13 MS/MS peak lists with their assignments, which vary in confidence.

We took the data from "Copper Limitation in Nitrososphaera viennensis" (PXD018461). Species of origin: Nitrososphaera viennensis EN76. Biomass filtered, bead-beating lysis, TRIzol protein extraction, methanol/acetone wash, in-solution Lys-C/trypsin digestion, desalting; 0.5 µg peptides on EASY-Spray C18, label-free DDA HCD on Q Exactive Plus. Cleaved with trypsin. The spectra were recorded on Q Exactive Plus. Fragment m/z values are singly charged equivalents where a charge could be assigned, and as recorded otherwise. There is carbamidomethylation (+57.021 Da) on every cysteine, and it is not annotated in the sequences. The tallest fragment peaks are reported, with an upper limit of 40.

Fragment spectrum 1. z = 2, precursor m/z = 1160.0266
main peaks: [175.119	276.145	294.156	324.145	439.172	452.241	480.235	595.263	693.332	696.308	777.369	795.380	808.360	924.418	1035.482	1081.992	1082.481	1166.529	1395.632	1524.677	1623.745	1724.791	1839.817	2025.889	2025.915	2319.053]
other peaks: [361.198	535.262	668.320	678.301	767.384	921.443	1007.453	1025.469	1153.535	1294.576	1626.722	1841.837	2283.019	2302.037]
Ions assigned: 175.119 y1; 361.198 y2; 535.262 y4; 693.332 y6; 808.360 y7; 921.443 y8; 1035.482 y9; 1166.529 y10; 1294.576 y11; 1395.632 y12; 1524.677 y13; 1623.745 y14; 1724.791 y15; 1839.817 y16; 2025.889 y17; 294.156 b3; 480.235 b4; 595.263 b5; 696.308 b6; 795.380 b7; 924.418 b8; 1025.469 b9; 1153.535 b10; 1626.722 b14; 276.145 b3-H2O; 678.301 b6-H2O; 777.369 b7-H2O; 1007.453 b9-H2O; 452.241 a4; 668.320 a6; 767.384 a7; 2319.053 prec; 324.145 int. HW; 439.172 int. HWD
Peptide: GVHWDTVETQMNIDGTSSWR, high
Cleavages seen: 15 of 19; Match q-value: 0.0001; Neutral mass: 2318.039 Da

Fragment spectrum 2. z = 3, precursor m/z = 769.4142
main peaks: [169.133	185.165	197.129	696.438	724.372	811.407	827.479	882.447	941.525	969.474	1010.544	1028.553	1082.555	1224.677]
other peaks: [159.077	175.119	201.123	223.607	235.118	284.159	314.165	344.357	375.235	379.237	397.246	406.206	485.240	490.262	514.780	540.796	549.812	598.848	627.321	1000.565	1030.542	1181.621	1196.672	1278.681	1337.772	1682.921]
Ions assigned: 175.119 y1; 375.235 y3; 490.262 y4; 627.321 y5; 314.165 y5++; 724.372 y6; 811.407 y7; 406.206 y7++; 882.447 y8; 969.474 y9; 485.240 y9++; 1082.555 y10; 1181.621 y11; 1278.681 y12; 696.438 b6; 827.479 b7; 941.525 b8; 1028.553 b9; 514.780 b9++; 1224.677 b11; 1337.772 b12; 1010.544 b9-H2O; 185.165 a2; 1000.565 a9; 159.077 int. SA; 169.133 int. PV-CO; 197.129 int. PV; 201.123 int. IS; 235.118 int. PH; 284.159 int. SPV; 397.246 int. SPVI
Peptide: VIVRDIMNSPVISASPHDTVR, high
Cleavages seen: 14 of 20; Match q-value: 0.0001; Neutral mass: 2305.221 Da

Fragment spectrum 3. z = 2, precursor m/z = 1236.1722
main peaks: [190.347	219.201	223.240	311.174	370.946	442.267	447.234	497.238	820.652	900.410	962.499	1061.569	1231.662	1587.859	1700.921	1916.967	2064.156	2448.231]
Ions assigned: 447.234 y4; 962.499 y9; 1061.569 y10; 1231.662 y12; 1587.859 y15; 1700.921 y16; 1916.967 y18; 442.267 b4; 311.174 b3-H2O
Peptide: VTQIISELDQLGLVSTDIVSQGR, fairly high
Cleavages seen: 8 of 22; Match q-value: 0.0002; Neutral mass: 2470.330 Da

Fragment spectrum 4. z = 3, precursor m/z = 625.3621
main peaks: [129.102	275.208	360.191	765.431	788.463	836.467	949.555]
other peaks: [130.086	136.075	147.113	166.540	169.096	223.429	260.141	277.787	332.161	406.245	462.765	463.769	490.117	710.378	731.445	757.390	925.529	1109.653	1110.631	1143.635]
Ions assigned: 147.113 y1; 275.208 y2; 406.245 y3; 765.431 y6; 836.467 y7; 949.555 y8; 1143.635 y10; 731.445 b7; 788.463 b8; 925.529 b9; 1109.653 b11; 129.102 y1-H2O; 130.086 y1-NH3; 169.096 b2-NH3; 260.141 int. MK; 332.161 int. APY; 360.191 int. PYV; 136.075 immonium Y
Peptide: KGSFVIVGHLAPYVMKK, high
Cleavages seen: 8 of 16; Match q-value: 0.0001; Neutral mass: 1873.064 Da

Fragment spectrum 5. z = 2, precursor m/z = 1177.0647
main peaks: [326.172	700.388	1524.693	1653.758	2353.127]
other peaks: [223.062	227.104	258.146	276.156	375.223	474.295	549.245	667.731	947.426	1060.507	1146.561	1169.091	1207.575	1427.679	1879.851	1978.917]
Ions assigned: 276.156 y2; 375.223 y3; 474.295 y4; 700.388 y6; 1146.561 y10; 549.245 b5; 947.426 b9; 1060.507 b10; 1207.575 b11; 1524.693 b14; 1653.758 b15; 1879.851 b17; 1978.917 b18; 258.146 y2-H2O; 2353.127 prec; 227.104 int. PE; 326.172 int. PEV
Peptide: MSSSRPETAIFTTDEPEVVEK, fairly high
Cleavages seen: 9 of 20; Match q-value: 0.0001; Neutral mass: 2352.115 Da

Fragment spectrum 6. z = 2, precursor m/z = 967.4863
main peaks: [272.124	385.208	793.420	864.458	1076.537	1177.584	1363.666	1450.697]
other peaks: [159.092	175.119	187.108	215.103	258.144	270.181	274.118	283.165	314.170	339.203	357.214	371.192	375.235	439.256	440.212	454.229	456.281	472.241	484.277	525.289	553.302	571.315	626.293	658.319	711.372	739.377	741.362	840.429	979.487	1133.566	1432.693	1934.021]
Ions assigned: 175.119 y1; 375.235 y3; 793.420 y7; 864.458 y8; 979.487 y9; 1076.537 y10; 1177.584 y11; 1363.666 y12; 1450.697 y13; 215.103 b2; 314.170 b3; 371.192 b4; 484.277 b5; 1432.693 y13-H2O; 553.302 b6-H2O; 739.377 b7-H2O; 840.429 b8-H2O; 187.108 a2; 456.281 a5; 258.144 int. GLS; 270.181 int. VGL; 272.124 int. DVG; 274.118 int. SW; 357.214 int. VGLS; 385.208 int. DVGL; 159.092 immonium W
Peptide: VDVGLSWTPDAPGTYTVR, high
Cleavages seen: 12 of 17; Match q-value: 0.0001; Neutral mass: 1932.958 Da

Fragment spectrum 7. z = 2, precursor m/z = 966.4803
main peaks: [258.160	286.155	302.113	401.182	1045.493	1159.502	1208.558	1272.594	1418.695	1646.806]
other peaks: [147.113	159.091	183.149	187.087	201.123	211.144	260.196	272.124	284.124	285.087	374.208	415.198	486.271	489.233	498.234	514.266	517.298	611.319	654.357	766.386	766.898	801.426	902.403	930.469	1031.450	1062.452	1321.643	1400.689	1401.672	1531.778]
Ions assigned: 147.113 y1; 260.196 y2; 517.298 y4; 654.357 y5; 801.426 y6; 930.469 y7; 1045.493 y8; 1208.558 y9; 1321.643 y10; 1418.695 y11; 1531.778 y12; 766.386 y12++; 1646.806 y13; 286.155 b2; 401.182 b3; 514.266 b4; 611.319 b5; 1400.689 y11-H2O; 1401.672 y11-NH3; 258.160 a2; 486.271 a4; 183.149 int. LP-CO; 211.144 int. LP; 302.113 int. WD; 374.208 int. PLY; 415.198 int. WDL; 489.233 int. PLYD; 159.091 immonium W
Peptide: VWDLPLYDEFHEQIK, high
Cleavages seen: 12 of 14; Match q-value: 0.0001; Neutral mass: 1930.946 Da

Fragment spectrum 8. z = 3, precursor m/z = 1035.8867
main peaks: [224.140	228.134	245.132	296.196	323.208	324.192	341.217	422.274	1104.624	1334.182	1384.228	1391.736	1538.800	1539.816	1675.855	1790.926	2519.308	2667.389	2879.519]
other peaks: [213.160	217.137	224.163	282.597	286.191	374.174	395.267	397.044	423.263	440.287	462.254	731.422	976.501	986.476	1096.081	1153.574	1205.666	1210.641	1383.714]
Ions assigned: 462.254 y4; 731.422 y7; 1104.624 y10; 1205.666 y11; 1391.736 y13; 1538.800 y14; 1675.855 y15; 2519.308 y23; 228.134 b2; 341.217 b3; 440.287 b4; 323.208 b3-H2O; 324.192 b3-NH3; 422.274 b4-H2O; 423.263 b4-NH3; 213.160 int. VI; 1539.816 y14 M+1
Peptide: QVIVFTIDTSVLNHFGETPLYGIVGMVR, fairly high
Cleavages seen: 11 of 27; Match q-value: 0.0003; Neutral mass: 3104.638 Da

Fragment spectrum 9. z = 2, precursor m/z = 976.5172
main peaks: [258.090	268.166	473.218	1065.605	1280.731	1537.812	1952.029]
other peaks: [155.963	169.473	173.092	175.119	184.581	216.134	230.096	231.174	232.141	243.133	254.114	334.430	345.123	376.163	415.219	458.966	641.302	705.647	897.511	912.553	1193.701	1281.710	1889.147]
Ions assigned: 175.119 y1; 232.141 y2; 897.511 y8; 1065.605 y10; 1193.701 y11; 1280.731 y12; 1537.812 y14; 173.092 b2; 415.219 b4; 268.166 b3-H2O; 1952.029 prec; 216.134 int. SK; 230.096 int. PC-CO; 243.133 int. IE; 258.090 int. PC; 345.123 int. PCS; 376.163 int. CSK; 473.218 int. PCSK
Peptide: ATIEPCSKPAPVELLNGR, fairly high
Cleavages seen: 8 of 17; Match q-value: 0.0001; Neutral mass: 1951.020 Da

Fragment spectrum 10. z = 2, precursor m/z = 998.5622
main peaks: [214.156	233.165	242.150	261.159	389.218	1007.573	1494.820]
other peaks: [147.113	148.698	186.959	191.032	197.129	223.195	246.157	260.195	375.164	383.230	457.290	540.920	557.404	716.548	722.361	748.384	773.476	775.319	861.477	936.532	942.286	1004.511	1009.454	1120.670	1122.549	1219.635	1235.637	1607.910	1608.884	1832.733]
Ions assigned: 147.113 y1; 260.195 y2; 557.404 y5; 773.476 y7; 936.532 y8; 1007.573 y9; 1120.670 y10; 1494.820 y13; 1607.910 y14; 261.159 b2; 389.218 b3; 233.165 a2; 214.156 int. IQ-CO; 242.150 int. IQ; 375.164 int. PYN
Peptide: FIQLPYNLAYSEALLLK, high
Cleavages seen: 10 of 16; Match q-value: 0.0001; Neutral mass: 1995.110 Da

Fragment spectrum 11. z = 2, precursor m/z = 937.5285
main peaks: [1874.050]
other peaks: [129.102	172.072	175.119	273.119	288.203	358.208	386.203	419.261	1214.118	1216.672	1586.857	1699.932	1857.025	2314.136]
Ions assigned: 175.119 y1; 288.203 y2; 172.072 b2; 1586.857 b15; 1699.932 b16; 1216.672 y10-NH3; 1874.050 prec
Peptide: NGIGSIVSLISPYRELR, low
Neutral mass: 1873.042 Da

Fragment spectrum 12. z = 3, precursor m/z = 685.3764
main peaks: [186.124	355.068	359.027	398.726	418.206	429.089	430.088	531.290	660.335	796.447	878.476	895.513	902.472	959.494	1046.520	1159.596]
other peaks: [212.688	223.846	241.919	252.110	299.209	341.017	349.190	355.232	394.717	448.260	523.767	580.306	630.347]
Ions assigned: 418.206 y4; 531.290 y5; 660.335 y6; 394.717 y7++; 902.472 y9; 959.494 y10; 1046.520 y11; 523.767 y11++; 1159.596 y12; 580.306 y12++; 186.124 b2; 299.209 b3; 349.190 b6++; 796.447 b7; 398.726 b7++; 895.513 b8; 448.260 b8++; 252.110 int. HN
Peptide: KGIHNFVVISGGGKELGGER, high
Cleavages seen: 12 of 19; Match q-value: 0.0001; Neutral mass: 2053.107 Da

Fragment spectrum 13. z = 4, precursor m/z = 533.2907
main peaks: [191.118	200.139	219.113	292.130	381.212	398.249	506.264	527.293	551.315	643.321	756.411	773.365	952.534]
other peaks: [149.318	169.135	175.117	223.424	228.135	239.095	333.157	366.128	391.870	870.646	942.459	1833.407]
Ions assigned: 506.264 y4; 643.321 y5; 756.411 y6; 952.534 y8; 219.113 b2; 333.157 b3; 191.118 a2; 200.139 int. NL-CO; 228.135 int. NL; 292.130 int. YQ
Peptide: AFNLAEKYQLPVIHMLDK, fairly high
Cleavages seen: 6 of 17; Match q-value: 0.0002; Neutral mass: 2129.134 Da